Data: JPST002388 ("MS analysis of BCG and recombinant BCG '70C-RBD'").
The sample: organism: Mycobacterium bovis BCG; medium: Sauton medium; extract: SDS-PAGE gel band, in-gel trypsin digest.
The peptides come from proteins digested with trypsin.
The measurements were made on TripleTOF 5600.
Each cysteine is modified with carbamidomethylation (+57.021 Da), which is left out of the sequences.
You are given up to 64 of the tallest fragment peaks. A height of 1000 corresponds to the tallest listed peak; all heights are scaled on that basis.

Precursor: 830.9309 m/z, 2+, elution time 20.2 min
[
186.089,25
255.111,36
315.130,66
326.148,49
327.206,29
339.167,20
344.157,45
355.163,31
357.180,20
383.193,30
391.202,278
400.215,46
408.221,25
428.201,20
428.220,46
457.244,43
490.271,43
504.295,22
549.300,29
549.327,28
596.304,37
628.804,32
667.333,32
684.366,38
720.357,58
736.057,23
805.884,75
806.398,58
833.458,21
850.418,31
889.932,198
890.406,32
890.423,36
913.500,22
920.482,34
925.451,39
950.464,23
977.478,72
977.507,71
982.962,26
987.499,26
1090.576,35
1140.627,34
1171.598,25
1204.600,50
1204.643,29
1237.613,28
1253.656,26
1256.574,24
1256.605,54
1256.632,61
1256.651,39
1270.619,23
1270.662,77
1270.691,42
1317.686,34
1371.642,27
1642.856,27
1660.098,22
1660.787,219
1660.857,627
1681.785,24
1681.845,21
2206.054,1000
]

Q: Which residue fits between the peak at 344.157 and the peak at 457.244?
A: The residue matching the gap of 113.087 is leucine or isoleucine (L/I), residue mass 113.084.

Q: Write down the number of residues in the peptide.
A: A total of 16 residues.

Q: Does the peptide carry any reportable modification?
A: Yes. Mods: oxidation on M15.

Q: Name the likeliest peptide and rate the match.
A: NASAINLGSITEVPM(ox)K
Est. probability: 99%

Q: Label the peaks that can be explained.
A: b2 = 186.09; b3-H2O = 255.11; b4-H2O = 326.15; y3-CH4SO = 327.21; b4 = 344.16; y3 = 391.20; b5 = 457.24; y4 = 490.27; b7-NH3 = 667.33; b7 = 684.37; y6 = 720.36; y7 = 833.46; y9-CH4SO = 913.50; y8 = 920.48; y9 = 977.51; y10 = 1090.58; y11-CH4SO = 1140.63; b12 = 1171.60; y11 = 1204.64; b13-NH3 = 1253.66; b13 = 1270.66; y12 = 1317.69; precursor = 1660.86

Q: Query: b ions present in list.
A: b2, b4, b5, b7, b12 and b13.

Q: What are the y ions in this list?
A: y3, y4, y6, y7, y8, y9, y10, y11 and y12.